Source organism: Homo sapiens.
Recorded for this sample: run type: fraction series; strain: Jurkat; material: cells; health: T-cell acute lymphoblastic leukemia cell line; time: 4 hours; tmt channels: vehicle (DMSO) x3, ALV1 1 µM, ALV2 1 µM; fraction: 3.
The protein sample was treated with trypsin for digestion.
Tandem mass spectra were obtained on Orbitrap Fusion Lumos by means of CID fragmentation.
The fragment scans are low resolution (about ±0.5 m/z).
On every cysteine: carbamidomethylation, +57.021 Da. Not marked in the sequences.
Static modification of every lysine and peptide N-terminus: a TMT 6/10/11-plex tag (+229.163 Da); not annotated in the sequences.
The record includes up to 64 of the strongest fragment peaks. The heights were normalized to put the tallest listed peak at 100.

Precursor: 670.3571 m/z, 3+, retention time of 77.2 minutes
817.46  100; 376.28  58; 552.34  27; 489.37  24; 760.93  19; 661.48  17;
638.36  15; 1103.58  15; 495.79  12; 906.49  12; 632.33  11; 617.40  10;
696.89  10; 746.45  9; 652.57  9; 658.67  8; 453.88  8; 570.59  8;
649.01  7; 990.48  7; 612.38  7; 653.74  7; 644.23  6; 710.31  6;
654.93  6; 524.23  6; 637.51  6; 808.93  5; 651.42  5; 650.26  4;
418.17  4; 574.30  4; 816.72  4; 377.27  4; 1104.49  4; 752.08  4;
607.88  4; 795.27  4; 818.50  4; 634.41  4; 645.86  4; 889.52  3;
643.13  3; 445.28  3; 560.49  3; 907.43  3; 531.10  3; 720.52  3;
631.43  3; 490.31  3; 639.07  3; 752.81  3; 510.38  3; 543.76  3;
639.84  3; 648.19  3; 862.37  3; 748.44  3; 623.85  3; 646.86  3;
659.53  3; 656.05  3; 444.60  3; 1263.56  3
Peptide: VMNSSNQLCEQLK
Match confidence: near certain
Close rivals: nothing close
Monoisotopic mass: 2008.0487 Da; Precursor mass error: +0.4 ppm; Matched intensity: 66%; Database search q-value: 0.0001; Protein: Enhancer of filamentation 1 (NEDD9, Q14511); Position in protein: 776-788; Species: Homo sapiens; Precursor neutral mass: 2008.049 Da
Peaks accounted for:
ion	m/z
y1 +K	376.28
y2 +L	489.37
y3 +Q	617.40
y4 +E	746.45
y5 +C	906.49
y5++	453.88
y6++ +L	510.38
y8++ +NQ	631.43
b4	661.48
b5 +S	748.44
b6 +N	862.37
b7 +Q	990.48
b7++	495.79
b8 +L	1103.58
b8++	552.34
b9 +C	1263.56
b9++	632.33
b10++ +E	696.89
b11++ +Q	760.93
b12++ +L	817.46
y1 iso1	377.27
y2 iso1	490.31
y5 iso1	907.43
b8 iso1	1104.49